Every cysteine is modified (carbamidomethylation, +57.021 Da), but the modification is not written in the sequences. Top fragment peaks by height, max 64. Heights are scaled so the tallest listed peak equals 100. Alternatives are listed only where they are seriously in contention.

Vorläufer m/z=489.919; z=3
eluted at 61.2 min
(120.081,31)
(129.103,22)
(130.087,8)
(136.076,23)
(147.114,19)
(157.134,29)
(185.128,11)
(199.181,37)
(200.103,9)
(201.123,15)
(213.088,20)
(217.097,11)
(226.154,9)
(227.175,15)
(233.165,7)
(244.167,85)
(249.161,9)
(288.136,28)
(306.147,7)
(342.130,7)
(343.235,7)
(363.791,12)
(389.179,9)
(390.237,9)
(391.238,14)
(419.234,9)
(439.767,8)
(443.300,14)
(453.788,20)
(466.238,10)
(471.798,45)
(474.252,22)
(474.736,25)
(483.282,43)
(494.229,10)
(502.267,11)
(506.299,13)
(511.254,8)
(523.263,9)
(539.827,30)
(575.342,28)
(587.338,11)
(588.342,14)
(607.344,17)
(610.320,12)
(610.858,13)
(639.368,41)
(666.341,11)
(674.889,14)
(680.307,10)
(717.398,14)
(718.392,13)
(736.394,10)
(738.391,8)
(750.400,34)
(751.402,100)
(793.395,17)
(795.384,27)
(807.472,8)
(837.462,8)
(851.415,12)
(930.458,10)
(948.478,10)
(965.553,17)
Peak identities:
mz,ion
120.08,immonium F
129.10,y1-H2O
130.09,y1-NH3
136.08,immonium Y
147.11,y1
217.10,b2-H2O
226.15,y2-H2O
244.17,y2
288.14,b3-H2O
306.15,b3
342.13,internal PDE
343.24,y3
391.24,a4
419.23,b4
474.74,y8(2+)
502.27,b5-H2O
506.30,y4
607.34,y5
736.39,y6
851.42,y7
930.46,y8-H2O
948.48,y8
Top hit: FSALTPDETYVPK
Reliability: very high
Molecular formula: C68H102N14O22
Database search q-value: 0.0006
Protein's organism: Bos taurus
Residues whose order the peaks leave open: F1-A3

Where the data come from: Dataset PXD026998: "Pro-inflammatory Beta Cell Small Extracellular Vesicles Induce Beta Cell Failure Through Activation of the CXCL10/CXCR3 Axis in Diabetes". Origin (species): Mus musculus. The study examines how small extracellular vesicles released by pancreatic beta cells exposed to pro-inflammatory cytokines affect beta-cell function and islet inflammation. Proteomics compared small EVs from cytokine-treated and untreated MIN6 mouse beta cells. Sample conditions: strain: MIN6; material: small extracellular vesicles from beta cells; treatment: pro-inflammatory cytokines. Proteins were digested with trypsin. Mass spectrometer: Orbitrap Fusion Lumos. Fragmentation method: HCD.